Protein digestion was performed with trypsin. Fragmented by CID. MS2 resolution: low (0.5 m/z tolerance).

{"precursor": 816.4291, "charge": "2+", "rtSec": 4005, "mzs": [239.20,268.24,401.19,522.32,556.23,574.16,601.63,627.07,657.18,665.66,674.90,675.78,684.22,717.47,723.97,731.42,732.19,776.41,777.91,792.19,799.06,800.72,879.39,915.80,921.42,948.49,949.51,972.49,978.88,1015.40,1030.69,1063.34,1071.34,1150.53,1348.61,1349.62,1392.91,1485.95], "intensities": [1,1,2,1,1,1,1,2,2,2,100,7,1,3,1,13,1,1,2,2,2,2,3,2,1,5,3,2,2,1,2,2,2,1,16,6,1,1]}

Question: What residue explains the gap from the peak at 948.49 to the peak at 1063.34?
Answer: Spacing 114.85 -> aspartate (D), residue mass 115.03.

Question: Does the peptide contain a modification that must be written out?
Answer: No, none to report.

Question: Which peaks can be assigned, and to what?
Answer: 948.49 -> y(8); 1063.34 -> y(9); 1348.61 -> y(12); 674.90 -> y(12)++; 731.42 -> y(13)++; 949.51 -> y(8) M+1; 1349.62 -> y(12) M+1

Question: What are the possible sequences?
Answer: AVIPTSDPETVFDIK
ID confidence: very high, 99%

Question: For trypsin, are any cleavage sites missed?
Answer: No.

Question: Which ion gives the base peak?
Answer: m/z 674.90 is y(12)++: the last 12 residues (PTSDPETVFDIK), charge 2+.